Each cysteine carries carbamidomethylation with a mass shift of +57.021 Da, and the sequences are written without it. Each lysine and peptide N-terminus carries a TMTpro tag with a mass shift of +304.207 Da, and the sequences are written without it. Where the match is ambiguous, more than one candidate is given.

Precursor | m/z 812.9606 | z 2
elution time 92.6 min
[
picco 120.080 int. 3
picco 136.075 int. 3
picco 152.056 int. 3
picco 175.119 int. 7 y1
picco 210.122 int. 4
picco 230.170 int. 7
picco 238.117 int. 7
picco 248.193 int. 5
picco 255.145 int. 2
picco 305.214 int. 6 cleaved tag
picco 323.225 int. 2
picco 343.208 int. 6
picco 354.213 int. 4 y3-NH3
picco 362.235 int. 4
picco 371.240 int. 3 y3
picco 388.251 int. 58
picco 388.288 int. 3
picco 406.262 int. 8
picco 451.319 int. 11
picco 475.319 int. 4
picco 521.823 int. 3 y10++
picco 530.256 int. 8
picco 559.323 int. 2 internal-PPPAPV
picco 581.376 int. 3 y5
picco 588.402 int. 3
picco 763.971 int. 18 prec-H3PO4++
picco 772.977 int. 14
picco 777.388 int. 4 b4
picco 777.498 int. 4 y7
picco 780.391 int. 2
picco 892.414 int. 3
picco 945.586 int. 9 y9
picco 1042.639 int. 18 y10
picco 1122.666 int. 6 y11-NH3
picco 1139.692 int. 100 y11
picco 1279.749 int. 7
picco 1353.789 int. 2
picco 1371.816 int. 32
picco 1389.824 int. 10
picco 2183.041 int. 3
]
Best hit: T(+79.97)PPPAPVPIPVR
Estimated probability: 0.99
PTMs: phosphorylation on T1 | Monoisotopic mass: 1623.9074 Da | Protein: Transcription initiation factor TFIID subunit 3 (Taf3, Q5HZG4) | Residues: 797-808 | Species: Mus musculus | Neutral mass: 1623.907 Da | Residues whose order the peaks leave open: P6-V7, P8-I9, P10-V11

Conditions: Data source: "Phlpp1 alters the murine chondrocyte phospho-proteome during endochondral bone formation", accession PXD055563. Origin (species): Mus musculus. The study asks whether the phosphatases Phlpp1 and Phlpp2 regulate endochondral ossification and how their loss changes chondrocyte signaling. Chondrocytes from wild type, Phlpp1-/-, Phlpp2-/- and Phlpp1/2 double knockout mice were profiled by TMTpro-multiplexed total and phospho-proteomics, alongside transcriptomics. The protein sample was treated with trypsin for digestion. Acquired on Orbitrap Fusion Lumos.